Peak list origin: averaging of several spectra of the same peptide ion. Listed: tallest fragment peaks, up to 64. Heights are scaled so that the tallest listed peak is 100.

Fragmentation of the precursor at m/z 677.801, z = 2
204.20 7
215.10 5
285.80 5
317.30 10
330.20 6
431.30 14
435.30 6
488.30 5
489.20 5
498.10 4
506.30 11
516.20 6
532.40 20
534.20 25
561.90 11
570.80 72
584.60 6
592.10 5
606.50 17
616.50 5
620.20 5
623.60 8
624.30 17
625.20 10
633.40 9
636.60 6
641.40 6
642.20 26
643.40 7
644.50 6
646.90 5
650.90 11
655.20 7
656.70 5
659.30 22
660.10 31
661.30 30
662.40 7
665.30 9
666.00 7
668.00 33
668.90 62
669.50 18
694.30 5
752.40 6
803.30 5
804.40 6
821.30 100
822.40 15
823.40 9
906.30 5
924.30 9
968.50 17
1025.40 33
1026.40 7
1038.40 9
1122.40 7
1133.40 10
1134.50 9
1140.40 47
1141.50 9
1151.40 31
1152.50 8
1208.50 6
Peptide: DVDGFC[Carbamidomethyl]ETNLGK [very strong]
Modified residues: carbamidomethylation on C6 | Monoisotopic mass: 1353.5871 Da | Stretches of unproven order: none
Matched peaks: 204.20 y2; 215.10 b2; 317.30 y3; 330.20 b3; 431.30 y4; 506.30 a5; 516.20 b5-H2O; 532.40 y5; 534.20 b5; 561.90 y10-H2O++; 570.80 y10++; 620.20 y11++; 668.90 prec-H2O++; 694.30 b6; 803.30 y7-H2O; 804.40 y7-NH3; 821.30 y7; 822.40 y7 13C; 906.30 b8-H2O; 924.30 b8; 968.50 y8; 1025.40 y9; 1026.40 y9 13C; 1038.40 b9; 1122.40 y10-H2O; 1133.40 b10-H2O; 1140.40 y10; 1141.50 y10 13C; 1151.40 b10; 1152.50 b10 13C; 1208.50 b11

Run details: Biological source: Schizosaccharomyces pombe. Note that fragmentation was by CID. Fragments were measured at unit resolution, so match them within 0.5 m/z.